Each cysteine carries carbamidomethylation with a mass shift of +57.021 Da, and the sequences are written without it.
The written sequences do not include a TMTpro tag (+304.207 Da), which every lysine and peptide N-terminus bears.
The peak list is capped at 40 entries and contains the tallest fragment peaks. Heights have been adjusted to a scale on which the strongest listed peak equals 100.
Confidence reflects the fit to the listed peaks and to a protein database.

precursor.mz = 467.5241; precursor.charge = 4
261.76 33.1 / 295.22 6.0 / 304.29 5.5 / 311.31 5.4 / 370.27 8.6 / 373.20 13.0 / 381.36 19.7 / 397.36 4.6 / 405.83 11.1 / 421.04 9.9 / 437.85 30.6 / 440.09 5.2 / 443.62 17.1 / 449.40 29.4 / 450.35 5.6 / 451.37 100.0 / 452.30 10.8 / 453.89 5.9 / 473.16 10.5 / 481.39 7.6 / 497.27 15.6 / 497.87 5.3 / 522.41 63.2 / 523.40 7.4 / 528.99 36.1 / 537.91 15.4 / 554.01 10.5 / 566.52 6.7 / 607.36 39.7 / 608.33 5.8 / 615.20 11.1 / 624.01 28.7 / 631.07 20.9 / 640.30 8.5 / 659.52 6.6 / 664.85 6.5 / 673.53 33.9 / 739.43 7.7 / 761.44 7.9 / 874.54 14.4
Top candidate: STNPGISIGDVAK - confident, 99%
PTMs: only the fixed ones
Calculated mass: 1866.0708 Da
Explained intensity: 76%
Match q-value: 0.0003
Protein match: High mobility group protein B3 (HMGB3, O15347)
Residues: 113-125
Taxon: Homo sapiens
Order not shown by the fragments: S1-N3, P4-G5
What each peak is: y2^2 at 261.76, y3^2 at 311.31, b5^2 at 381.36, y5^2 at 397.36, b6^2 at 437.85, y1 at 451.37, y1 13C at 452.30, y6^2 at 453.89, b7^2 at 481.39, y7^2 at 497.27, y2 at 522.41, y2 13C at 523.40, b8-18^2 at 528.99, b8^2 at 537.91, y8^2 at 554.01, b9^2 at 566.52, b3 at 607.36, b3 13C at 608.33, b10^2 at 624.01, y10^2 at 631.07, b11^2 at 673.53, b5 at 761.44, b6 at 874.54

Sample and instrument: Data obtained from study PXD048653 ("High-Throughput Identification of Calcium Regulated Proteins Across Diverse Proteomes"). This one is from Homo sapiens. Recorded for this sample: strain: HEK293T; material: cell lysate, soluble fraction after heating; treatment: thermal gradient 42-62 °C (PISA); fraction: 3. Proteins were subjected to digestion with trypsin. For these measurements the instrument was Orbitrap Eclipse and fragmentation was done by CID. Expect fragment mass errors of up to 0.5 m/z.